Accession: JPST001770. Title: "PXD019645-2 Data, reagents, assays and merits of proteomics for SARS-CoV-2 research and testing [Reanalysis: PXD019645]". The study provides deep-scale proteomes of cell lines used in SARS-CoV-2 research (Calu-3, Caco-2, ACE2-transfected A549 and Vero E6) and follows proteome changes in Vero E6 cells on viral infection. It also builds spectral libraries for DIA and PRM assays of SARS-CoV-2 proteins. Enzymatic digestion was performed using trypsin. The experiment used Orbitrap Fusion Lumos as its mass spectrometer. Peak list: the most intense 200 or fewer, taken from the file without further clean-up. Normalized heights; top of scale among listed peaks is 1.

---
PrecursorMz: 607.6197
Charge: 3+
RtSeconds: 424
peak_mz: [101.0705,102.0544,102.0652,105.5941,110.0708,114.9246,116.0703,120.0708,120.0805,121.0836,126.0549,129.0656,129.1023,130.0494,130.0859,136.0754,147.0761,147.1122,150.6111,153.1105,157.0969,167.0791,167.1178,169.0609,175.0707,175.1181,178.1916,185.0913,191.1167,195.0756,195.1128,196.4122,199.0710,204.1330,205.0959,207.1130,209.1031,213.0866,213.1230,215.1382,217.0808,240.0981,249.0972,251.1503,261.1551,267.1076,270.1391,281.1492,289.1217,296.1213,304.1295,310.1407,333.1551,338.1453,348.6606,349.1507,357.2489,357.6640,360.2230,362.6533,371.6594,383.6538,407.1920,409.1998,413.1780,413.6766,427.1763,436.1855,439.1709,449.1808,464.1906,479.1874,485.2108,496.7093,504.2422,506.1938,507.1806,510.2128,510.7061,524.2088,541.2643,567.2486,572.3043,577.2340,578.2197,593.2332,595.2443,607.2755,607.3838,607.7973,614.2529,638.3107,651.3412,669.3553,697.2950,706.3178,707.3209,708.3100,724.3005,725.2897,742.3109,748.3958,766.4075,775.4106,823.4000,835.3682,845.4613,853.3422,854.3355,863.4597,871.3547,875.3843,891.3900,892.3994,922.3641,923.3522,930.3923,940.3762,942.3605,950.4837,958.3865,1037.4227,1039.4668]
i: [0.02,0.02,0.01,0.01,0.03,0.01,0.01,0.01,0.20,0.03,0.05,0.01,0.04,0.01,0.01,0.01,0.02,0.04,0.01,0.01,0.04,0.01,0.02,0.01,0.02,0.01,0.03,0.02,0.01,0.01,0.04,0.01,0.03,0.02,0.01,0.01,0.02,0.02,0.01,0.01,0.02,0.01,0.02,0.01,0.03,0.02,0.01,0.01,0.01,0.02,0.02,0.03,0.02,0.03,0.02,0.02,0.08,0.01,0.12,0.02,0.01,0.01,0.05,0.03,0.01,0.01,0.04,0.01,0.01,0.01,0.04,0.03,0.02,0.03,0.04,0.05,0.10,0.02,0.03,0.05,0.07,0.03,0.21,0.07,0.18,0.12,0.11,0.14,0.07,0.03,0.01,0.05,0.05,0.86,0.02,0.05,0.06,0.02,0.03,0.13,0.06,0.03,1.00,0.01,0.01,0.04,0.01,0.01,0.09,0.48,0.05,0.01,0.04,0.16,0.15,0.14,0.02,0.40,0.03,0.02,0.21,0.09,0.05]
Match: QEEHAFESPPPPDVGGK [99%]
PTMs: none; Calculated mass: 1819.8377 Da; Intensity explained: 72%; Bond coverage: 12 of 16; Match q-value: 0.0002; Neutral mass: 1819.837 Da; Order not shown by the fragments: Q1-H4, P12-D13
Matched peaks: 101.0705 is a1, 102.0544 is Imm-E, 110.0708 is Imm-H, 120.0805 is Imm-F, 121.0836 is Imm-F isotope, 129.1023 is y1-H2O, 130.0859 is y1-NH3, 147.1122 is y1, 157.0969 is int(VG), 167.0791 is int(SP-H2O), 167.1178 is int(PP-CO), 185.0913 is int(SP), 195.1128 is int(PP), 199.0710 is int(ES-H2O), 204.1330 is y2, 209.1031 is int(HA), 213.0866 is int(PD), 217.0808 is int(ES), 240.0981 is b2-H2O, 249.0972 is int(EH-H2O), 261.1551 is y3, 267.1076 is int(EH), 289.1217 is b5-H2O++, 310.1407 is int(PPD), 338.1453 is int(EHA), 360.2230 is y4, 362.6533 is b6-H2O++, 371.6594 is b6++, 407.1920 is int(PPPD), 427.1763 is b7-H2O++, 436.1855 is b7++, 485.2108 is int(EHAF), 504.2422 is int(PPPPD), 506.1938 is b4-H2O, 507.1806 is b4-NH3, 524.2088 is b4, 567.2486 is a5, 572.3043 is y6, 577.2340 is b5-H2O, 578.2197 is b5-NH3, 595.2443 is b5, 651.3412 is y7-H2O, 669.3553 is y7, 724.3005 is b6-H2O, 725.2897 is b6-NH3, 742.3109 is b6, 748.3958 is y8-H2O, 766.4075 is y8, 853.3422 is b7-H2O, 854.3355 is b7-NH3, 863.4597 is y9, 871.3547 is b7, 930.3923 is a8, 940.3762 is b8-H2O, 950.4837 is y10, 958.3865 is b8, 1037.4227 is b9-H2O